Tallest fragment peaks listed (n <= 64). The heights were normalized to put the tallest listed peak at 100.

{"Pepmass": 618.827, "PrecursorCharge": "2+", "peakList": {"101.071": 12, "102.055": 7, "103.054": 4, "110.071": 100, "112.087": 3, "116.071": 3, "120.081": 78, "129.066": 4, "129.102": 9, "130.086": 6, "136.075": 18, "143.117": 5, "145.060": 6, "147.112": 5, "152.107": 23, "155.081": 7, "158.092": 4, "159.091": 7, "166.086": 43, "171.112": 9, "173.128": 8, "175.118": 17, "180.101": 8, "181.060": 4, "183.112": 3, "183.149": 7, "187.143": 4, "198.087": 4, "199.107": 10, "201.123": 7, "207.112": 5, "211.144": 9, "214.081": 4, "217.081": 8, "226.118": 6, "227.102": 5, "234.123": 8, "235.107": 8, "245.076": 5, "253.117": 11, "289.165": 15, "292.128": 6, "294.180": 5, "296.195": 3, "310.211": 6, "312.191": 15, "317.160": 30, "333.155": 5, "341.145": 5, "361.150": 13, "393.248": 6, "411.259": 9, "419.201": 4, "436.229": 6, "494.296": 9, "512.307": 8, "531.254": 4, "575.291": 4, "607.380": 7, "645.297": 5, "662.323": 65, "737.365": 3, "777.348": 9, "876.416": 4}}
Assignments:
  166.086 y1
  253.117 y2
  199.107 b2
  312.191 b3
  411.259 b4
  512.307 b5
  235.107 y2-H2O
  292.128 y3-H2O
  294.180 b3-H2O
  393.248 b4-H2O
  494.296 b5-H2O
  607.380 b6-H2O
  171.112 a2
  310.211 internal PLV
  101.071 immonium Q
  120.081 immonium F
Candidate: TPLVTIQSSGSF
Assignment confidence: 99%
Mods: none; Calculated mass: 1235.6398 Da; Explained intensity: 33%; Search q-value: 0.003; Protein's organism: Rattus norvegicus; Termini: one end was not made by the enzyme

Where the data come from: Taxon: Rattus norvegicus. Experimental condition: method: nanoLC-MS/MS, data-dependent acquisition, label-free. Cleavage enzyme: trypsin.